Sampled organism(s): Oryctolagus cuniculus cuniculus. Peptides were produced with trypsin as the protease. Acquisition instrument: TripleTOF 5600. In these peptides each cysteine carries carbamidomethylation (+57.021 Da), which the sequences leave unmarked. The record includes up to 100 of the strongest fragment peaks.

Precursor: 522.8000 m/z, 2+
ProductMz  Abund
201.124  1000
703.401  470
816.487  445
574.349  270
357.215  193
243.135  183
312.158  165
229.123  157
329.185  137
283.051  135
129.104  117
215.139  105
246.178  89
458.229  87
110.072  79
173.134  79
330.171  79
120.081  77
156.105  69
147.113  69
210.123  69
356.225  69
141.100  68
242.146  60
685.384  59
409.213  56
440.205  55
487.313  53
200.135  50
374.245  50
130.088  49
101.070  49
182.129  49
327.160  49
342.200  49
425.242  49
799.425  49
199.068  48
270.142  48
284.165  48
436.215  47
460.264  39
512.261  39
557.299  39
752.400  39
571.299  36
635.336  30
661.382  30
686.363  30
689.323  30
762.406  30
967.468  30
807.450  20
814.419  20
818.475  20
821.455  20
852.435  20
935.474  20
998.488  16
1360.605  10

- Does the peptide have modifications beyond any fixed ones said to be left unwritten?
  No, nothing to report.

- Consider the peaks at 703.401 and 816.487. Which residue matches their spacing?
  The spacing comes out at 113.086. That corresponds to leucine or isoleucine (L/I), residue mass 113.084.

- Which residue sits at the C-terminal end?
  K = lysine.

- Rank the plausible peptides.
  DILESIQVK (99%)

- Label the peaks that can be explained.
  y1 (147.11) | y2 (246.18) | y3 (374.25) | y5 (574.35) | y6 (703.40) | y7 (816.49) | b3 (342.20) | b7 (799.43) | y1-H2O (129.10) | y1-NH3 (130.09) | y3-NH3 (357.22) | y6-H2O (685.38) | y6-NH3 (686.36) | a2 (201.12) | internal LE-CO (215.14) | internal LE (243.14) | internal SIQ (329.19) | internal ESIQ (458.23) | immonium Q (101.07)

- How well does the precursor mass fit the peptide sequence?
  A theoretical m/z of 522.8004 puts the error at -0.8 ppm.

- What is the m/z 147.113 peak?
  That's y1 at m/z 147.113, in other words the last residue (K), charge 1+.

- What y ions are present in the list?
  y1, y2, y3, y5, y6 and y7.

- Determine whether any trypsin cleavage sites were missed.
  It has none.